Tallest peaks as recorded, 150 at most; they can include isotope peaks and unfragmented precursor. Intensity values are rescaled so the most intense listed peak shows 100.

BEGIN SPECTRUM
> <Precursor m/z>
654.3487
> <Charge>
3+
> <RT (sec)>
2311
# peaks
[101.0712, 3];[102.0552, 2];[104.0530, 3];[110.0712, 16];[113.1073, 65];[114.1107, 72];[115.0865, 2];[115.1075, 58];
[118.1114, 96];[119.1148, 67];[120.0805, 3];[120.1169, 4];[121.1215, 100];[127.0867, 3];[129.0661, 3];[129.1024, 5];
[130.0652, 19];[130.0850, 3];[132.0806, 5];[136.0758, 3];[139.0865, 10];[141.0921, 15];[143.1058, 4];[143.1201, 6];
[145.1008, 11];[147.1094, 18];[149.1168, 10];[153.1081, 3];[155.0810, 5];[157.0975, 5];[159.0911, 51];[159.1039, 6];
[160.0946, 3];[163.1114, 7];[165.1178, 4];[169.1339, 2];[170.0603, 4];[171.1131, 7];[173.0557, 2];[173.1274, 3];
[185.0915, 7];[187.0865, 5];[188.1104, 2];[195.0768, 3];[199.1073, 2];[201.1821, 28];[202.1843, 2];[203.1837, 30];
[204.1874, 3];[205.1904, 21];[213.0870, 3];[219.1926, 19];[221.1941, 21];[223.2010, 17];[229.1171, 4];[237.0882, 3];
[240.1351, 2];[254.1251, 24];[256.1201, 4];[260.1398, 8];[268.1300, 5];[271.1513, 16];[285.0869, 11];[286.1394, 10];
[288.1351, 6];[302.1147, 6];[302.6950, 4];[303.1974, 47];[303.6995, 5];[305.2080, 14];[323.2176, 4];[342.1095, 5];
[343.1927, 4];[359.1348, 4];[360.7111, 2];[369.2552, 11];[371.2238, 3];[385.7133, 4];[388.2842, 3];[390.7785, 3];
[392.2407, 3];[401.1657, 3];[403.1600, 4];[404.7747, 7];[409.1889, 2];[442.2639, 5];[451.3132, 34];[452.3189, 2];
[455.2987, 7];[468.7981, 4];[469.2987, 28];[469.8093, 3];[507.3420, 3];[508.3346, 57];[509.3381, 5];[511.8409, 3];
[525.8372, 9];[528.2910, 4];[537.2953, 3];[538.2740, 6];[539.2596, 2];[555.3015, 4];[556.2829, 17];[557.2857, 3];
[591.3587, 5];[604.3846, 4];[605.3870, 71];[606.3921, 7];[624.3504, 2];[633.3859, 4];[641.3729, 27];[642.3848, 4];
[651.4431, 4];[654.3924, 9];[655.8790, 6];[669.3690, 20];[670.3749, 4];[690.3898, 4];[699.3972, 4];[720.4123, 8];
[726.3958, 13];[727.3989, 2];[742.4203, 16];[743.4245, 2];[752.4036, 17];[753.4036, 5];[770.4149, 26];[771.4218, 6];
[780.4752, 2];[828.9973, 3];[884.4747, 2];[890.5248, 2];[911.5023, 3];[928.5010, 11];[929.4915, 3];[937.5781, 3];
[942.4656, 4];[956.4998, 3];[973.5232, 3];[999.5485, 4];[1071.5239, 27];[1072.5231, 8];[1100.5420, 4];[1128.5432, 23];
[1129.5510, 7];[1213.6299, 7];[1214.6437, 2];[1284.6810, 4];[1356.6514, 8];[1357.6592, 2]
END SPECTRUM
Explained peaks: 113.1073 [reporter], 114.1107 [reporter], 115.1075 [reporter], 118.1114 [reporter], 119.1148 [reporter], 120.1169 [reporter], 121.1215 [reporter], 127.0867 [int. PG-CO], 155.0810 [int. PG], 159.0911 [immonium W], 160.0946 [immonium W M+1], 171.1131 [int. GL], 173.0557 [int. DG], 185.0915 [int. DP-CO], 199.1073 [int. PT], 213.0870 [int. DP], 229.1171 [int. LD], 254.1251 [b2-NH3+], 260.1398 [int. TW-CO], 268.1300 [int. PTS-H2O], 271.1513 [b2+], 286.1394 [int. PTS], 288.1351 [int. TW], 302.1147 [int. WD], 303.1974 [y3++], 303.6995 [y3++ M+1], 359.1348 [int. WDG], 360.7111 [y4++], 385.7133 [b7++], 401.1657 [int. DGLD], 403.1600 [int. TWD], 451.3132 [y1+], 452.3189 [y1+ M+1], 508.3346 [y2+], 509.3381 [y2+ M+1], 528.2910 [a5+], 538.2740 [b5-H2O+], 539.2596 [b5-NH3+], 556.2829 [b5+], 557.2857 [b5+ M+1], 605.3870 [y3+], 606.3921 [y3+ M+1], 641.3729 [a6+], 669.3690 [b6+], 670.3749 [b6+ M+1], 720.4123 [y4+], 742.4203 [a7+], 743.4245 [a7+ M+1], 752.4036 [b7-H2O+], 753.4036 [b7-H2O+ M+1], 770.4149 [b7+], 771.4218 [b7+ M+1], 890.5248 [y6+], 928.5010 [a8+], 956.4998 [b8+], 1071.5239 [b9+], 1072.5231 [b9+ M+1], 1100.5420 [a10+], 1128.5432 [b10+], 1129.5510 [b10+ M+1], 1356.6514 [b12+], 1357.6592 [b12+ M+1]
Peptide call: NRPTSITWDGLDPGK[iTRAQ8plex]
Confidence: 99%
Modifications: an iTRAQ 8-plex tag on K15
Elemental formula: C79[13C]7H137N24[15N]O27
Precursor mass error: -4.0 ppm
Observed mass: 1960.024 Da

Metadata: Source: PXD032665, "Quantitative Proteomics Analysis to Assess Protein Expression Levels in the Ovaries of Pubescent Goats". The sample derives from Capra hircus. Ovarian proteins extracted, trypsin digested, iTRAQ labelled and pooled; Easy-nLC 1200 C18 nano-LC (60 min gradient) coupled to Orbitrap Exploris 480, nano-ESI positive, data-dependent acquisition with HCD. The sample: strain: Anhui white goat; material: ovary; itraq mix: prepubertal and pubertal ovaries. The digestion used trypsin.